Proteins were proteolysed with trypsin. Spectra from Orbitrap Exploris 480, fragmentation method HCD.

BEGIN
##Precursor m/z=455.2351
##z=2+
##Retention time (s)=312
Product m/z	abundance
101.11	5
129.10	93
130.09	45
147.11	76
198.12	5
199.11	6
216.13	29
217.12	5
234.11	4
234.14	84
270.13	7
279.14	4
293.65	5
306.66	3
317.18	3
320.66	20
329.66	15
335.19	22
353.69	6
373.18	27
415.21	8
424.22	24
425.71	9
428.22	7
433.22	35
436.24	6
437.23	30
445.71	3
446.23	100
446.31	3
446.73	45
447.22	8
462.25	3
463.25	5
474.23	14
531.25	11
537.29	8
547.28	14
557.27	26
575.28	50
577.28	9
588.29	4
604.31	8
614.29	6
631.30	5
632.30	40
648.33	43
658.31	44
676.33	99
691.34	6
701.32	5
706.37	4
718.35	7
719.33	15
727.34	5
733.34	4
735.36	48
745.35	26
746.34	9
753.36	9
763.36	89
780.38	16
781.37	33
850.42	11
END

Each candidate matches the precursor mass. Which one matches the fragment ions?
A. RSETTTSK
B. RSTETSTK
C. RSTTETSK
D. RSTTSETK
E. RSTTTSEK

A; RSETTTSK. For the b and y ions, the match counts are 11 for A, 7 for B, 8 for C, 4 for D and 5 for E.

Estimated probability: 0.99
Fragment ions: 101.11 = immonium K, 129.10 = y1-H2O, 130.09 = y1-NH3, 147.11 = y1, 216.13 = y2-H2O, 217.12 = y2-NH3, 234.14 = y2, 279.14 = b5-H2O++, 317.18 = y3-H2O, 329.66 = b6-H2O++, 335.19 = y3, 373.18 = b3, 436.24 = y4, 446.23 = prec-H2O++, 446.73 = prec-NH3++, 474.23 = b4, 537.29 = y5, 547.28 = a5, 557.27 = b5-H2O, 575.28 = b5, 648.33 = a6, 658.31 = b6-H2O, 676.33 = b6, 735.36 = a7, 745.35 = b7-H2O, 753.36 = y7, 763.36 = b7